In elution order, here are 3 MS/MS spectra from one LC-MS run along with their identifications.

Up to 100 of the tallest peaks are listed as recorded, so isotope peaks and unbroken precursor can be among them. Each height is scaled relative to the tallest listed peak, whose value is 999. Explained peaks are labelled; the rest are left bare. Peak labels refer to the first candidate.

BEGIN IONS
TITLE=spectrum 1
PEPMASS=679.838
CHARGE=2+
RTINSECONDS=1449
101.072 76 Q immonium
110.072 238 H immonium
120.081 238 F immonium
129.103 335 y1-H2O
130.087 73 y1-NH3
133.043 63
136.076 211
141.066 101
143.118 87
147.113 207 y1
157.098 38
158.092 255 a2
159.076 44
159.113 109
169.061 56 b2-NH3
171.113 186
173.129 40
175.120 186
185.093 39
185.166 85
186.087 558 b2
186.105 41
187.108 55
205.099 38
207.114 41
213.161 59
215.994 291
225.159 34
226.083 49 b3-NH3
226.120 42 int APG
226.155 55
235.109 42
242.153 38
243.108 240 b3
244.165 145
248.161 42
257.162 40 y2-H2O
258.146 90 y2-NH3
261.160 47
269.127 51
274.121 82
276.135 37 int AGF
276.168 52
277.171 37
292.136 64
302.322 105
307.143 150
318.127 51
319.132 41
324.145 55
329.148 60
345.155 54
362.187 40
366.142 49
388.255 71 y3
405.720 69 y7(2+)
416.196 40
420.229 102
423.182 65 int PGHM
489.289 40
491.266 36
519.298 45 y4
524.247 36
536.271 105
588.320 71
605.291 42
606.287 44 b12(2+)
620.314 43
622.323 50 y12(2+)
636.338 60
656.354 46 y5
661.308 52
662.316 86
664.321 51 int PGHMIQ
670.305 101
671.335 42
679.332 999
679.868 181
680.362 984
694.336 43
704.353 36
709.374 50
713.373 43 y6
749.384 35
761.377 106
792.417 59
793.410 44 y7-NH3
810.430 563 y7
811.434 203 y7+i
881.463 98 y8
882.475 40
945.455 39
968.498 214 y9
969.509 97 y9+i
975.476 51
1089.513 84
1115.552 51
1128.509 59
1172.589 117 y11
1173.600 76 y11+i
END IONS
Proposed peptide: NAGFSAPGHMIQK via the M+1 peak
How sure: 99%
Elemental formula: C59H92N18O17S
Source protein: EF-hand domain-containing protein (QR46_1616, A0A132NWD6)
Protein positions: 60-72
Neutral mass: 1357.661 Da (M+1 peak)

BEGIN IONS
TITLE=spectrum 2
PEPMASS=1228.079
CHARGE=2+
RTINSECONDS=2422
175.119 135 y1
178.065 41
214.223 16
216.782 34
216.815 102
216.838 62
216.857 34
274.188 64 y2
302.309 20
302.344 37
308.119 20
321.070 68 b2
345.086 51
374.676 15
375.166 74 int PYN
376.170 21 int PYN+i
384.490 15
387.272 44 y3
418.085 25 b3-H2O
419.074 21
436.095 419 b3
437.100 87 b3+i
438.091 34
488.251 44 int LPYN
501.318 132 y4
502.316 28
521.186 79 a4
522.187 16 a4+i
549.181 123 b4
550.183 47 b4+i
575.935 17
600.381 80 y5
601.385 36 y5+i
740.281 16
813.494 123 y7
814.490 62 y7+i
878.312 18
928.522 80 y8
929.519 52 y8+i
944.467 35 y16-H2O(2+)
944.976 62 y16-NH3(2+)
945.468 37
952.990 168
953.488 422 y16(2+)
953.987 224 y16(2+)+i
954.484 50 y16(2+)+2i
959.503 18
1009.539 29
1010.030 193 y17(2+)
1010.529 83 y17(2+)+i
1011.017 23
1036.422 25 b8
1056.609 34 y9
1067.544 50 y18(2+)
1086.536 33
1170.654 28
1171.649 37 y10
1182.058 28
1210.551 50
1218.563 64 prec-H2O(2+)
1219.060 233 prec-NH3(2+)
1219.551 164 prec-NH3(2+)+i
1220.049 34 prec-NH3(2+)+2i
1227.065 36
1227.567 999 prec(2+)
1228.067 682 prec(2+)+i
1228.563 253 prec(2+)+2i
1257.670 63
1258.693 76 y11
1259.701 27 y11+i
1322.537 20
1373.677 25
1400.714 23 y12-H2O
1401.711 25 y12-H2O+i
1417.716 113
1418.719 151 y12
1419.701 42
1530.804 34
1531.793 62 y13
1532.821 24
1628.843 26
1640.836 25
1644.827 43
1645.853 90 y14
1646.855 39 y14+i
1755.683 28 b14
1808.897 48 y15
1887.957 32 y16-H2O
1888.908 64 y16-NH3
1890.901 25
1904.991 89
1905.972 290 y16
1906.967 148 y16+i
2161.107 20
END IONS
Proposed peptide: C[Carbamidomethyl]C[Carbamidomethyl]DLPYNLC[Carbamidomethyl]SN[Deamidated]KDNVVNIVR via the M+1 peak
How sure: 85%
Elemental formula: C101H164N30O35S3
Source protein: Protein 21.1 (QR46_0672, A0A132NZ59)
Protein positions: 208-227
Neutral mass: 2454.143 Da (M+1 peak)

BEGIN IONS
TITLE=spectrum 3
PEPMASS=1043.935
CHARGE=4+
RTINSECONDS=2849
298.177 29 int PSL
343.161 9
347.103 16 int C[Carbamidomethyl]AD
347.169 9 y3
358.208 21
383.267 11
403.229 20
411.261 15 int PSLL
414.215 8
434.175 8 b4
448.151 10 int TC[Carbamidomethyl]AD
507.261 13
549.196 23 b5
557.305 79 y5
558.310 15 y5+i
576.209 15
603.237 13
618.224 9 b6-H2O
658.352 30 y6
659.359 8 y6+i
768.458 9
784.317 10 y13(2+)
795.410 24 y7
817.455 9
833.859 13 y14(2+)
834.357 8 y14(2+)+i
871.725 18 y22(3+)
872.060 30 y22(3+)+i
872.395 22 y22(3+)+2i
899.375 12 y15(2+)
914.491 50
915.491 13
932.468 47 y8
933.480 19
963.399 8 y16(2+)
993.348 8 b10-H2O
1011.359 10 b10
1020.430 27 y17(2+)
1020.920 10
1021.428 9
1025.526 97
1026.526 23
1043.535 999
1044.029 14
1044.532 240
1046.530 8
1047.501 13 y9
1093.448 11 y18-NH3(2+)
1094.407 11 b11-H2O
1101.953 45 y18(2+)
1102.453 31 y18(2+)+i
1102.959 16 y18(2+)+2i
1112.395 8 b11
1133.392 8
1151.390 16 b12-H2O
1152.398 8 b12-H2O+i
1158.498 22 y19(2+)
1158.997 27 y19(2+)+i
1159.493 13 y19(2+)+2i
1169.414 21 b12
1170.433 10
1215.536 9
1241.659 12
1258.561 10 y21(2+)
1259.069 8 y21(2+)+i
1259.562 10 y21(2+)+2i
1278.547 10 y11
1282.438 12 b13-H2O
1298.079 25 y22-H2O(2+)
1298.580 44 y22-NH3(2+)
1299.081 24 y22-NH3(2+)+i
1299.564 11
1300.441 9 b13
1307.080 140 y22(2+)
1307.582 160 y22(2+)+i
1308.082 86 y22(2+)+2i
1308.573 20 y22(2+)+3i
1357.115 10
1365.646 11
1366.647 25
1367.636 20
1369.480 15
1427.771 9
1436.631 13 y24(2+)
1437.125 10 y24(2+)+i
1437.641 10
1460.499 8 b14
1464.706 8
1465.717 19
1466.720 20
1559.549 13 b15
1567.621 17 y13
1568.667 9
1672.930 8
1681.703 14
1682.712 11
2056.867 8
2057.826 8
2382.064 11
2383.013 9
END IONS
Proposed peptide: TTC[Carbamidomethyl]ADSTC[Carbamidomethyl]GGTGMC[Carbamidomethyl]VPSLLYNQMVC[Carbamidomethyl]EC[Carbamidomethyl]ADHHTPLDGR via the M+1 peak
How sure: 99%
Elemental formula: C166H263N51O61S7
Neutral mass: 4171.711 Da (M+1 peak)

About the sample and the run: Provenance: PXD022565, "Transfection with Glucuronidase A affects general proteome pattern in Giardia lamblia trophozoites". The sample material stems from Giardia duodenalis assemblage B. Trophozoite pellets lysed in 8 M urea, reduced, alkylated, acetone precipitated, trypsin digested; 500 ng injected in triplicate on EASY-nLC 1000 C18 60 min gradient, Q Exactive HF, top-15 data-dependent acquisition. The peptides come from proteins digested with trypsin. The measurements used Q Exactive HF as the mass spectrometer and HCD for fragmentation.